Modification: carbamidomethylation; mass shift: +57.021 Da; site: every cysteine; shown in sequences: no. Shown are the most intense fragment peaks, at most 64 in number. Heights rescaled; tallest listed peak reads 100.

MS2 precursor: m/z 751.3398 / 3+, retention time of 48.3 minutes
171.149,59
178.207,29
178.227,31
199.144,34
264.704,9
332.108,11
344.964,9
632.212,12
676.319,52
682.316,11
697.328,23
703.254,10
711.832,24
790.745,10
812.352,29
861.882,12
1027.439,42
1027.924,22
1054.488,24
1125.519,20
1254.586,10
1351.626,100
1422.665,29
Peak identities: 697.328 is y7, 812.352 is y8, 1054.488 is y9, 1125.519 is y10, 1254.586 is y11, 1351.626 is y12, 676.319 is y12++, 1422.665 is y13, 711.832 is y13++, 861.882 is y16++, 1027.439 is y19++, 199.144 is b2, 171.149 is a2, 332.108 is internal TDD
Rank 1: VVTDDDGQAPEAK[GG]DGSSFSGR
Conf.: highly likely, 90%
Modified residues: a diglycine remnant of ubiquitin on K13
Formula: C91H142N28O39
Calculated monoisotopic mass: 2250.9989 Da
Cleavages seen: 9 of 20
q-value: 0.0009
Neutral mass: 2250.998 Da
Stretches of unproven order: T3-D5, D6-Q8, G15-R21

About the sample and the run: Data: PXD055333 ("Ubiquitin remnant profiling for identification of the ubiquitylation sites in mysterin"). This sample is of Homo sapiens origin. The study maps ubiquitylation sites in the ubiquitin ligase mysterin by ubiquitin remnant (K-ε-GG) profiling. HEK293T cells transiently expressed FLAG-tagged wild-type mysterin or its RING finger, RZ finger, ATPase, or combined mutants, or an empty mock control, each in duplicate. The sample: strain: HEK293T; material: cells; genotype: mysterin RZ finger mutant (H4509A) overexpression; extract: K-ε-GG ubiquitin remnant peptide enrichment. Proteins were digested with trypsin. Acquisition details: instrument Orbitrap Fusion Lumos, fragmentation HCD.